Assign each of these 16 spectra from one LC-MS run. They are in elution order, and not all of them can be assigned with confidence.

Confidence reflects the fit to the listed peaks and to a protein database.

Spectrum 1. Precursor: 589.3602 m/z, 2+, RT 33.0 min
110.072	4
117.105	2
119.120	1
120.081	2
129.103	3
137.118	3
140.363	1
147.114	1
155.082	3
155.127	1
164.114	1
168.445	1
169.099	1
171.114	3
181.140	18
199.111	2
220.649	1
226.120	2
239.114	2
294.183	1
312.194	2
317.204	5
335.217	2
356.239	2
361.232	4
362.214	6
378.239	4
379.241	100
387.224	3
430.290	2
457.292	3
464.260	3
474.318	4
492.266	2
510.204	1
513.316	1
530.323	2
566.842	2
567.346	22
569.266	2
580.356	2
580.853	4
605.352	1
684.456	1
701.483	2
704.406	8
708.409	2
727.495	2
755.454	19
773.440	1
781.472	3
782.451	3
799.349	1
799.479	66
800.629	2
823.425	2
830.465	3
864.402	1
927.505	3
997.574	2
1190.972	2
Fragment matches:
181.140 → y(1) +R[Label:13C(6)]
379.241 → y(3) +PT
704.406 → y(6) +PLD
199.111 → b(2) +TP
312.194 → b(3) +L
474.318 → b(4) +R[Label:13C(6)]
684.456 → b(6) +PL
799.479 → b(7) +D
997.574 → b(9) +PT
164.114 → y(1)-NH3
361.232 → y(3)-H2O
362.214 → y(3)-NH3
530.323 → y(9)-NH3++
294.183 → b(3)-H2O
457.292 → b(4)-NH3
781.472 → b(7)-H2O
782.451 → b(7)-NH3
171.114 → a(2)
580.356 → parent-H2O++
580.853 → parent-NH3++
Peptide call: TPLR[Label:13C(6)]PLDPTR[Label:13C(6)]
Estimated probability: 99%
Modifications: a heavy SILAC label on R4 and a heavy SILAC label on R10 | Theoretical neutral mass: 1176.7018 Da | Mass error: +3.5 ppm | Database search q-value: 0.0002 | Residues whose order the peaks leave open: T1-P2, P5-L6, P8-T9

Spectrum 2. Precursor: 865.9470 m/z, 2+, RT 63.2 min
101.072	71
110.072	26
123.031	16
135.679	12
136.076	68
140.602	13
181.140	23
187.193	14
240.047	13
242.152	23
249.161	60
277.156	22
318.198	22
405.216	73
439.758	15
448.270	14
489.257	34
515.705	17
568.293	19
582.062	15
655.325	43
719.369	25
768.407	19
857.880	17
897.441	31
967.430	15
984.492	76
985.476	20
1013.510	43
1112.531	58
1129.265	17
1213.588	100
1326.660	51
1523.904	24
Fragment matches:
181.140 → y(1) +R[Label:13C(6)]
318.198 → y(2) +H
568.293 → y(4) +SY
655.325 → y(5) +S
768.407 → y(6) +L
897.441 → y(7) +E
984.492 → y(8) +S
1112.531 → y(9) +Q
1213.588 → y(10) +T
1326.660 → y(11) +L
277.156 → b(2) +YL
405.216 → b(3) +Q
719.369 → y(12)-NH3++
249.161 → a(2)
242.152 → int(LQ)
101.072 → imm(Q)
110.072 → imm(H)
136.076 → imm(Y)
Peptide call: YLQLTQSELSSYHR[Label:13C(6)]
Estimated probability: 99%
Modifications: a heavy SILAC label on R14 | Theoretical neutral mass: 1729.8731 Da | Mass error: +3.7 ppm | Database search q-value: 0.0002 | Residues whose order the peaks leave open: Y1-L2, S11-Y12

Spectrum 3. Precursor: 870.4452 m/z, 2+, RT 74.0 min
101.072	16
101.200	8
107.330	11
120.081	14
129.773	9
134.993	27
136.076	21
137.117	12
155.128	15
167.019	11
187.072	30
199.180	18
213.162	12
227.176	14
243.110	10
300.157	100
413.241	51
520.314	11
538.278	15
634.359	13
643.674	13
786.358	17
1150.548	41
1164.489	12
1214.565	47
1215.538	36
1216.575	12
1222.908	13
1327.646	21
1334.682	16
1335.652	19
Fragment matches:
155.128 → y(1) +K[Label:13C(6)15N(2)]
538.278 → y(4) +GYY
786.358 → y(6) +TM[Oxidation]
1214.565 → y(11)
1327.646 → y(12) +I
187.072 → b(2) +GE
300.157 → b(3) +I
413.241 → b(4) +L
137.117 → y(1)-H2O
199.180 → int(IL-CO)
227.176 → int(IL)
243.110 → int(GGQ)
101.072 → imm(Q)
136.076 → imm(Y)
Peptide call: GEILIGGQSVTM[Oxidation]GYYK[Label:13C(6)15N(2)]
Estimated probability: 90%
Modifications: oxidation on M12 and a heavy SILAC label on K16 | Theoretical neutral mass: 1738.8691 Da | Mass error: +3.9 ppm | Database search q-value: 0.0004 | Residues whose order the peaks leave open: G1-E2, G6-V10, T11-M12, G13-Y15

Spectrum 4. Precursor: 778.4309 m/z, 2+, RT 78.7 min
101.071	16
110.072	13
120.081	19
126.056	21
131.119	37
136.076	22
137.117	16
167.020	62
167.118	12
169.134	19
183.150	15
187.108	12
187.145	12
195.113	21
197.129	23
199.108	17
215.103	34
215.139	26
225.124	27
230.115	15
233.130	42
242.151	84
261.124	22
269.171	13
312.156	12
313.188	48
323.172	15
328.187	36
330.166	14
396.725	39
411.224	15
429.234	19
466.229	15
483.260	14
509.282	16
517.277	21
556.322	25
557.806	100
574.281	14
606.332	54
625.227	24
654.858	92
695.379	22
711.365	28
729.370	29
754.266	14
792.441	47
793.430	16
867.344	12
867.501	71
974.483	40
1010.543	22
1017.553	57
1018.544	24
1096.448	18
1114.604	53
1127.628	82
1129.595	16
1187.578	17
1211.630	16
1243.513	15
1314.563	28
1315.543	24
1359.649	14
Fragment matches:
269.171 → y(2) +NK[Label:13C(6)15N(2)]
556.322 → y(5) +SSI
867.501 → y(8) +PTI
1127.628 → y(10) +PY
215.103 → b(2) +VD
328.187 → b(3) +L
429.234 → b(4) +T
137.117 → y(1)-H2O
1211.630 → y(11)-NH3
606.332 → y(11)-NH3++
411.224 → b(4)-H2O
187.108 → a(2)
312.156 → int(DLT-H2O)
330.166 → int(DLT)
136.076 → imm(Y)
Peptide call: VDLTPYPTISSINK[Label:13C(6)15N(2)]
Estimated probability: 80%

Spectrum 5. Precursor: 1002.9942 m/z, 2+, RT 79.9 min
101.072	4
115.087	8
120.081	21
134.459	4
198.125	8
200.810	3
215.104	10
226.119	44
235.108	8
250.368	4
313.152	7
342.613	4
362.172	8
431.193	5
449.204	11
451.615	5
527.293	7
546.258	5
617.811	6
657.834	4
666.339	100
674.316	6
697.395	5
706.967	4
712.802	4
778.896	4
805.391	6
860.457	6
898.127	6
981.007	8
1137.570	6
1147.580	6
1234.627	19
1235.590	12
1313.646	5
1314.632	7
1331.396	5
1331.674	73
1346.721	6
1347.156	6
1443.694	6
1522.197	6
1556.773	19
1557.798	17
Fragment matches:
527.293 → y(5)
697.395 → y(7) +AV
860.457 → y(8) +Y
1137.570 → y(10) +YN
1234.627 → y(11) +P
617.811 → y(11)++
1331.674 → y(12) +P
666.339 → y(12)++
1556.773 → y(14) +PQ
778.896 → y(14)++
215.104 → b(2) +VD
362.172 → b(3) +F
449.204 → b(4) +S
546.258 → b(5) +P
674.316 → b(6) +Q
431.193 → b(4)-H2O
198.125 → int(PQ-CO)
226.119 → int(PQ)
235.108 → int(FS)
313.152 → int(SPQ)
101.072 → imm(Q)
120.081 → imm(F)
Peptide call: VDFSPQPPYNYAVTASSR[Label:13C(6)]
Estimated probability: 99%
Modifications: a heavy SILAC label on R18 | Theoretical neutral mass: 2003.9684 Da | Mass error: +2.7 ppm | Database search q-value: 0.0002 | Residues whose order the peaks leave open: V1-D2, Y9-N10, A12-V13, T14-R18

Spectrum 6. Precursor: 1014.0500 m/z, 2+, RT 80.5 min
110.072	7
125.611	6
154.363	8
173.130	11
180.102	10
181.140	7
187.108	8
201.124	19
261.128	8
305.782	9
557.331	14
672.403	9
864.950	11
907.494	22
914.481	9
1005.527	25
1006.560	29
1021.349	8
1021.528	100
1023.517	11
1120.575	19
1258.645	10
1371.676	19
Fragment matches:
181.140 → y(1) +R[Label:13C(6)]
1021.528 → y(8)
1120.575 → y(9) +V
1371.676 → y(11) +NH
201.124 → b(2) +TV
557.331 → b(6)
907.494 → b(9) +VNH
1006.560 → b(10) +V
173.130 → a(2)
1005.527 → parent-NH3++
187.108 → int(VS)
110.072 → imm(H)
Peptide call: TVVSGLVNHVPLEQMQNR[Label:13C(6)]
Estimated probability: 90%
Modifications: a heavy SILAC label on R18 | Theoretical neutral mass: 2026.0725 Da | Mass error: +6.4 ppm | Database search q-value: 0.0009 | Residues whose order the peaks leave open: T1-V2, V3-L6, N8-H9, P11-N17

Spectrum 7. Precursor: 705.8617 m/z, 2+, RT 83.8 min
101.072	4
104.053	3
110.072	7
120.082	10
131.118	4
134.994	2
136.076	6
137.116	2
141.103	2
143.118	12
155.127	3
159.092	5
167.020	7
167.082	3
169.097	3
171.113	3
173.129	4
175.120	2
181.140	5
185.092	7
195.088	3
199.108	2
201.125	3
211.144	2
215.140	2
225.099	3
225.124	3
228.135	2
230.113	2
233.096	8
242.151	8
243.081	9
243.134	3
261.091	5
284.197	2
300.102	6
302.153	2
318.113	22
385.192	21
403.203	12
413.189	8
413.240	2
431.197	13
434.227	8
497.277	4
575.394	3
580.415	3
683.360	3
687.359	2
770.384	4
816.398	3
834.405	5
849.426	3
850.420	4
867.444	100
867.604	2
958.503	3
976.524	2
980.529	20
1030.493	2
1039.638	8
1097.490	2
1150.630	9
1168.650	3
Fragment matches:
181.140 → y(1) +R[Label:13C(6)]
497.277 → y(5)
683.360 → y(6) +W
770.384 → y(7) +S
867.444 → y(8) +P
434.227 → y(8)++
980.529 → y(9) +I
1150.630 → y(11) +GI
261.091 → b(2) +EM
318.113 → b(3) +G
431.197 → b(4) +I
849.426 → y(8)-H2O
850.420 → y(8)-NH3
243.081 → b(2)-H2O
300.102 → b(3)-H2O
413.189 → b(4)-H2O
233.096 → a(2)
403.203 → a(4)
143.118 → int(GI-CO)
167.082 → int(PS-H2O)
171.113 → int(GI)
185.092 → int(PS)
211.144 → int(IP)
284.197 → int(GII)
302.153 → int(MGI)
104.053 → imm(M)
159.092 → imm(W)
Peptide call: EMGIIPSWGGTTR[Label:13C(6)]
Estimated probability: 99%
Modifications: a heavy SILAC label on R13 | Theoretical neutral mass: 1409.7069 Da | Mass error: +1.4 ppm | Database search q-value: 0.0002 | Residues whose order the peaks leave open: E1-M2, G9-T12

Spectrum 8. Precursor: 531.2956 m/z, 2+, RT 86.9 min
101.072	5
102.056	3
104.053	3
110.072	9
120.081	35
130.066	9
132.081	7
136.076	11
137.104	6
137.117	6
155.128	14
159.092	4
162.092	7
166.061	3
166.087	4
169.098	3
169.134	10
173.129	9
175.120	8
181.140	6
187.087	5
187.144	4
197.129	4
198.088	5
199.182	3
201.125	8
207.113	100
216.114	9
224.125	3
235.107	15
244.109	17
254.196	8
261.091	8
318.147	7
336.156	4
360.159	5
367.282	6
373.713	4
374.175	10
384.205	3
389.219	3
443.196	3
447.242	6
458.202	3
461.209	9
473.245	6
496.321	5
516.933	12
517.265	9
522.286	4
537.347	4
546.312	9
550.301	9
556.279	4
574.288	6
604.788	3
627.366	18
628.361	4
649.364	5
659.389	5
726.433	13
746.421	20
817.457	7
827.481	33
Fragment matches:
155.128 → y(1) +K[Label:13C(6)15N(2)]
254.196 → y(2) +V
367.282 → y(3) +L
496.321 → y(4) +E
627.366 → y(5) +M
726.433 → y(6) +V
827.481 → y(7) +T
235.107 → b(2) +SF
336.156 → b(3) +T
137.117 → y(1)-H2O
318.147 → b(3)-H2O
207.113 → a(2)
522.286 → parent-H2O++
173.129 → int(TV-CO)
201.125 → int(TV)
261.091 → int(ME)
360.159 → int(VME)
374.175 → int(MEL)
461.209 → int(TVME)
473.245 → int(VMEL)
102.056 → imm(E)
104.053 → imm(M)
120.081 → imm(F)
Peptide call: SFTVMELVK[Label:13C(6)15N(2)]
Estimated probability: 99%
Modifications: a heavy SILAC label on K9 | Theoretical neutral mass: 1060.5718 Da | Mass error: +4.5 ppm | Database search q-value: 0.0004 | Residues whose order the peaks leave open: S1-F2

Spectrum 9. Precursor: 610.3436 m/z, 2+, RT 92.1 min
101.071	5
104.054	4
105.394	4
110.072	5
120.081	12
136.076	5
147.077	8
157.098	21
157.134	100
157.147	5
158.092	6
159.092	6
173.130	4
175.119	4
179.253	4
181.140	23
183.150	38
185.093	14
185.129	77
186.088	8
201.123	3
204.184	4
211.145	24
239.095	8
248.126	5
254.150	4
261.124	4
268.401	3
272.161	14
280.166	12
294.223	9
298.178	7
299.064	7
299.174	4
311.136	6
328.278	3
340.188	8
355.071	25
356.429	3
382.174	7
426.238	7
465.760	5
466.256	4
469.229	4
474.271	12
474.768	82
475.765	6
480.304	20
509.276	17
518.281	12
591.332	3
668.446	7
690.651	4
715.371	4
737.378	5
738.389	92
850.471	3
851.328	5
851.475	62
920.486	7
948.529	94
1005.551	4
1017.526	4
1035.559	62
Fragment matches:
181.140 → y(1) +R[Label:13C(6)]
294.223 → y(2) +L
480.304 → y(3) +W
738.389 → y(5) +EE
851.475 → y(6) +L
426.238 → y(6)++
948.529 → y(7) +P
474.768 → y(7)++
1035.559 → y(8) +S
518.281 → y(8)++
185.129 → b(2) +AL
272.161 → b(3) +S
591.332 → y(4)-H2O
465.760 → y(7)-H2O++
466.256 → y(7)-NH3++
509.276 → y(8)-H2O++
254.150 → b(3)-H2O
157.134 → a(2)
157.098 → int(SP-CO)
173.130 → int(LS-CO)
183.150 → int(PL-CO)
185.093 → int(SP)
201.123 → int(LS)
211.145 → int(PL)
280.166 → int(LSP-H2O)
298.178 → int(LSP)
340.188 → int(PLE)
469.229 → int(PLEE)
159.092 → imm(W)
Peptide call: ALSPLEEWLR[Label:13C(6)]
Estimated probability: 99%
Modifications: a heavy SILAC label on R10 | Theoretical neutral mass: 1218.6704 Da | Mass error: +1.8 ppm | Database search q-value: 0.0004 | Residues whose order the peaks leave open: A1-L2

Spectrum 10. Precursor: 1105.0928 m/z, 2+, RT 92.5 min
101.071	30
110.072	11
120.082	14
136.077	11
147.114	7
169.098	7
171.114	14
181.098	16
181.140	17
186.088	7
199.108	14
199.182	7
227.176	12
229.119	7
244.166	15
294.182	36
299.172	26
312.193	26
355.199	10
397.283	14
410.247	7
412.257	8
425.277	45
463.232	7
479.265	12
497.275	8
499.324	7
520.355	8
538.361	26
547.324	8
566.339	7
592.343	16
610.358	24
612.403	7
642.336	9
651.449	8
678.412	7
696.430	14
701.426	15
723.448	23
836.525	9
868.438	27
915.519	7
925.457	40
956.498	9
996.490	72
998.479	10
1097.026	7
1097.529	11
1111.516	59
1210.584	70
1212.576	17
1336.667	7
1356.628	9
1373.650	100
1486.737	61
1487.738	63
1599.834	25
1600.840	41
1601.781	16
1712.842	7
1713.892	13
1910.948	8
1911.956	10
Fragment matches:
181.140 → y(1) +R[Label:13C(6)]
410.247 → y(3) +TQ
642.336 → y(5) +TM
868.438 → y(7) +PE
925.457 → y(8) +G
996.490 → y(9) +A
1111.516 → y(10) +D
1210.584 → y(11) +V
1373.650 → y(12) +Y
1486.737 → y(13) +L
1599.834 → y(14) +L
171.114 → b(2) +IG
299.172 → b(3) +Q
497.275 → b(5) +PT
610.358 → b(6) +L
723.448 → b(7) +L
836.525 → b(8) +L
1356.628 → y(12)-NH3
479.265 → b(5)-H2O
592.343 → b(6)-H2O
181.098 → int(PT-H2O)
186.088 → int(GQ)
199.108 → int(PT)
199.182 → int(LL-CO)
227.176 → int(LL)
294.182 → int(PTL-H2O)
312.193 → int(PTL)
425.277 → int(PTLL)
538.361 → int(PTLLL)
701.426 → int(PTLLLY)
101.071 → imm(Q)
136.077 → imm(Y)
1487.738 → y(13) isotope
1600.840 → y(14) isotope
Peptide call: IGQPTLLLYVDAGPETMTQR[Label:13C(6)]
Estimated probability: 99%
Modifications: a heavy SILAC label on R20 | Theoretical neutral mass: 2208.1556 Da | Mass error: +7.0 ppm | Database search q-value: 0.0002 | Residues whose order the peaks leave open: I1-G2, P4-T5, P14-E15, T16-M17, T18-Q19

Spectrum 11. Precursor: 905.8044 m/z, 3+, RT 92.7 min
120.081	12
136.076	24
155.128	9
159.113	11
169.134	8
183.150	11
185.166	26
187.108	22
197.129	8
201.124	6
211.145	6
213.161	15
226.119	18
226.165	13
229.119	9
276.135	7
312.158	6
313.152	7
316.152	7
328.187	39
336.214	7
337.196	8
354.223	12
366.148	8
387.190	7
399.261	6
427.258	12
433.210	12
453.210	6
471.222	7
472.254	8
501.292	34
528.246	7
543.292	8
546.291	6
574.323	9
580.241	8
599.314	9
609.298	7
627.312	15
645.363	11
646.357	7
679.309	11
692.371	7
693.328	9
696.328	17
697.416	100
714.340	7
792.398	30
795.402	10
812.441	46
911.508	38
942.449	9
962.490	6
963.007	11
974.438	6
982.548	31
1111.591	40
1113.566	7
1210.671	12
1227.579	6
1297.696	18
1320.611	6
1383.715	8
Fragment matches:
155.128 → y(1) +K[Label:13C(6)15N(2)]
226.165 → y(2) +A
354.223 → y(3) +Q
501.292 → y(4) +F
697.416 → y(6) +PV
812.441 → y(7) +D
911.508 → y(8) +V
982.548 → y(9) +A
1111.591 → y(10) +E
1210.671 → y(11) +V
1297.696 → y(12) +S
213.161 → b(2) +VI
328.187 → b(3) +D
427.258 → b(4) +V
574.323 → b(5) +F
645.363 → b(6) +A
792.398 → b(7) +M[Oxidation]
336.214 → y(3)-H2O
337.196 → y(3)-NH3
185.166 → a(2)
399.261 → a(4)
159.113 → int(VS-CO)
169.134 → int(PV-CO)
187.108 → int(VS)
197.129 → int(PV)
201.124 → int(ID-CO)
226.119 → int(PQ)
229.119 → int(ID)
276.135 → int(FQ)
312.158 → int(VDP)
313.152 → int(PQS)
316.152 → int(SVE)
366.148 → int(FAM[Oxidation])
387.190 → int(SVEA)
433.210 → int(DVFA)
471.222 → int(PQSGT)
472.254 → int(PVFQ)
528.246 → int(PQSGTG)
543.292 → int(PVFQA)
120.081 → imm(F)
Peptide call: VIDVFAM[Oxidation]PQSGTGVSVEAVDPVFQAK[Label:13C(6)15N(2)]
Estimated probability: 99%
Modifications: oxidation on M7 and a heavy SILAC label on K26 | Theoretical neutral mass: 2714.3717 Da | Mass error: +7.3 ppm | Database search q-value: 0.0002 | Residues whose order the peaks leave open: V1-I2, P8-V14, P21-V22

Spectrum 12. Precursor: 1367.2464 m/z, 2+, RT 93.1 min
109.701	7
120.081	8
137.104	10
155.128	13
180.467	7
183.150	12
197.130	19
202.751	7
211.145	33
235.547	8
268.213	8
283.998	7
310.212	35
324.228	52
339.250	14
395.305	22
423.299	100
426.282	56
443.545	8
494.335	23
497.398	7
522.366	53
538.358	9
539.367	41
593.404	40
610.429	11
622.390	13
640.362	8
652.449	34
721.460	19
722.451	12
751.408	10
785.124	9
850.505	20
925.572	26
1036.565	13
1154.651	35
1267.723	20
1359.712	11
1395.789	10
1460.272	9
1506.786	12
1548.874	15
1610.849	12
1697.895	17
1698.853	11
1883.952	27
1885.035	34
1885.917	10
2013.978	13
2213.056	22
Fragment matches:
155.128 → y(1) +K[Label:13C(6)15N(2)]
268.213 → y(2) +L
339.250 → y(3) +A
426.282 → y(4) +S
539.367 → y(5) +I
652.449 → y(6) +I
925.572 → y(9) +SSV
1154.651 → y(11) +ND
1267.723 → y(12) +L
1395.789 → y(13) +Q
1697.895 → y(16) +SSQ
1883.952 → y(18) +GE
197.130 → b(2) +VP
310.212 → b(3) +I
423.299 → b(4) +L
522.366 → b(5) +V
593.404 → b(6) +A
721.460 → b(7) +Q
850.505 → b(8) +E
1036.565 → b(10) +GE
395.305 → a(4)
183.150 → int(PI-CO)
211.145 → int(PI)
324.228 → int(PIL)
494.335 → int(PILVA)
622.390 → int(PILVAQ)
Peptide call: VPILVAQEGESSQQLNDSSVIISALK[Label:13C(6)15N(2)]
Estimated probability: 99%
Modifications: a heavy SILAC label on K26 | Theoretical neutral mass: 2732.4687 Da | Mass error: +3.5 ppm | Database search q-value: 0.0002 | Residues whose order the peaks leave open: V1-P2, G9-E10, S11-Q13, N16-D17, S18-V20

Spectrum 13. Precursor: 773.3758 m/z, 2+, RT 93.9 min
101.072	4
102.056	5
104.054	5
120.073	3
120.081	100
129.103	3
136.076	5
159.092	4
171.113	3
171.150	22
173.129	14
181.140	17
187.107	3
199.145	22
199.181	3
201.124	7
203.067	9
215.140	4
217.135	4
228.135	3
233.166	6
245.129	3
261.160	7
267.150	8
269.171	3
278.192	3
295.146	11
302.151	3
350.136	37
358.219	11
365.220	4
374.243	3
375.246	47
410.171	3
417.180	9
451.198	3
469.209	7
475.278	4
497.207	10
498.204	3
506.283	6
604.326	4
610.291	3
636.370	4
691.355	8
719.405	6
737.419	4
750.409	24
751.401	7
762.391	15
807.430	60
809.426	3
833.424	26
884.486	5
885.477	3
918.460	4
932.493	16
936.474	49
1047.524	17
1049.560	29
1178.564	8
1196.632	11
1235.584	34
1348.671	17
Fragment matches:
181.140 → y(1) +R[Label:13C(6)]
278.192 → y(2) +P
375.246 → y(3) +P
506.283 → y(4) +M
750.409 → y(6) +PF
807.430 → y(7) +G
936.474 → y(8) +E
1049.560 → y(9) +L
1196.632 → y(10) +F
203.067 → b(2) +SD
350.136 → b(3) +F
497.207 → b(4) +F
610.291 → b(5) +L
358.219 → y(3)-NH3
918.460 → y(8)-H2O
469.209 → a(4)
217.135 → int(PF-CO)
233.166 → int(FL-CO)
245.129 → int(PF)
261.160 → int(FL)
267.150 → int(FF-CO)
295.146 → int(FF)
302.151 → int(GPF)
410.171 → int(DFF)
102.056 → imm(E)
104.054 → imm(M)
120.081 → imm(F)
Peptide call: SDFFLEGPFMPPR[Label:13C(6)]
Estimated probability: 90%
Modifications: a heavy SILAC label on R13 | Theoretical neutral mass: 1544.7429 Da | Mass error: -3.8 ppm | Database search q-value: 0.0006 | Residues whose order the peaks leave open: S1-D2, P8-F9

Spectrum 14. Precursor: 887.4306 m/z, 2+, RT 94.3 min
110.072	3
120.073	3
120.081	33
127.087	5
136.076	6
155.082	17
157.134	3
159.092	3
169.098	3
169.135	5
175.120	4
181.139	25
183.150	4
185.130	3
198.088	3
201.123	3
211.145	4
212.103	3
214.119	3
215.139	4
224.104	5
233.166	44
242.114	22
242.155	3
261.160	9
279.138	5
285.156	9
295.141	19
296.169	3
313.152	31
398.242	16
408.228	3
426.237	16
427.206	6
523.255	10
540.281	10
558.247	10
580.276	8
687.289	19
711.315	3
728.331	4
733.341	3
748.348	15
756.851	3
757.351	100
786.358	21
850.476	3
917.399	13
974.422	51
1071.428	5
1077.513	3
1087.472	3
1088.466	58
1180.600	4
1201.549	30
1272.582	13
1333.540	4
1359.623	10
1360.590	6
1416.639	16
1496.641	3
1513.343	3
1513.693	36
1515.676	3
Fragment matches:
181.139 → y(1) +R[Label:13C(6)]
296.169 → y(2) +D
427.206 → y(3) +M
558.247 → y(4) +M
687.289 → y(5) +E
786.358 → y(6) +V
917.399 → y(7) +M
974.422 → y(8) +G
1088.466 → y(9) +N
1201.549 → y(10) +L
1272.582 → y(11) +A
1359.623 → y(12) +S
1416.639 → y(13) +G
1513.693 → y(14) +P
757.351 → y(14)++
261.160 → b(2) +FI
279.138 → y(2)-NH3
1071.428 → y(9)-NH3
748.348 → y(14)-H2O++
233.166 → a(2)
127.087 → int(PG-CO)
155.082 → int(PG)
157.134 → int(AL-CO)
183.150 → int(IP-CO)
185.130 → int(AL)
211.145 → int(IP)
224.104 → int(PGS-H2O)
242.114 → int(PGS)
285.156 → int(LNG)
313.152 → int(PGSA)
426.237 → int(PGSAL)
540.281 → int(PGSALN)
120.081 → imm(F)
Peptide call: FIPGSALNGMVEMMDR[Label:13C(6)]
Estimated probability: 99%
Modifications: a heavy SILAC label on R16 | Theoretical neutral mass: 1772.8355 Da | Mass error: +6.3 ppm | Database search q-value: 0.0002 | Residues whose order the peaks leave open: F1-I2

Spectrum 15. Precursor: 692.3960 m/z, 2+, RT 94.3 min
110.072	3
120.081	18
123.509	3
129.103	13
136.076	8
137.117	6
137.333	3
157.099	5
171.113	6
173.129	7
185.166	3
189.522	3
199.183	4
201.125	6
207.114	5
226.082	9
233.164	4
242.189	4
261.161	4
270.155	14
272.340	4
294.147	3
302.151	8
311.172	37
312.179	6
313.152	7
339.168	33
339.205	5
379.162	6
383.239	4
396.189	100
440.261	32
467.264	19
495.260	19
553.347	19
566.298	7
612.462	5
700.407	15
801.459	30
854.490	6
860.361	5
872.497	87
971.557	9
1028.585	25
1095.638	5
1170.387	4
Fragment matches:
270.155 → y(2) +DK[Label:13C(6)15N(2)]
383.239 → y(3) +L
440.261 → y(4) +G
553.347 → y(5) +I
700.407 → y(6) +F
801.459 → y(7) +T
872.497 → y(8) +A
971.557 → y(9) +V
1028.585 → y(10) +G
137.117 → y(1)-H2O
854.490 → y(8)-H2O
226.082 → b(2)-NH3
339.168 → b(3)-NH3
396.189 → b(4)-NH3
495.260 → b(5)-NH3
566.298 → b(6)-NH3
129.103 → int(GV-CO)
157.099 → int(GV)
171.113 → int(IG)
233.164 → int(FI-CO)
261.161 → int(FI)
120.081 → imm(F)
Peptide call: QNIGVATFIGLDK[Label:13C(6)15N(2)]
Estimated probability: 90%
Modifications: a heavy SILAC label on K13 | Theoretical neutral mass: 1382.7649 Da | Mass error: +9.1 ppm | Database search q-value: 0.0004 | Residues whose order the peaks leave open: Q1-I3, D12-K13

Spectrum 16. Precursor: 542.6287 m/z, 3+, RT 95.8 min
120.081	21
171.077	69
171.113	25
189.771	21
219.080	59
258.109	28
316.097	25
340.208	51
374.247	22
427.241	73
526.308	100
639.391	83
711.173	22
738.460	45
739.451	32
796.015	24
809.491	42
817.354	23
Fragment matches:
340.208 → y(3) +GQK[Label:13C(6)15N(2)]
427.241 → y(4) +S
526.308 → y(5) +V
639.391 → y(6) +L
738.460 → y(7) +V
809.491 → y(8) +A
316.097 → b(3)-H2O
219.080 → a(2)
171.113 → int(AV)
258.109 → int(QE)
Peptide call: DMSIQELAVLVSGQK[Label:13C(6)15N(2)]
Estimated probability: 90%
Modifications: a heavy SILAC label on K15 | Theoretical neutral mass: 1624.8586 Da | Mass error: +3.5 ppm | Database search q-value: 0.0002 | Residues whose order the peaks leave open: D1-L7, G13-K15

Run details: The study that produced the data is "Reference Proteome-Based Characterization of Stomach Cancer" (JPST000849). Sample from Homo sapiens. Gastric cancer cell lysates mixed with a heavy SILAC-labelled reference proteome, digested, peptides fractionated, and fractions analysed by LC-MS/MS on a Q Exactive. The sample: strain: SNU-16; material: cells; health: stomach cancer; fraction: fraction 6. Peptides were generated by digestion with trypsin. Acquisition: HCD on Q Exactive.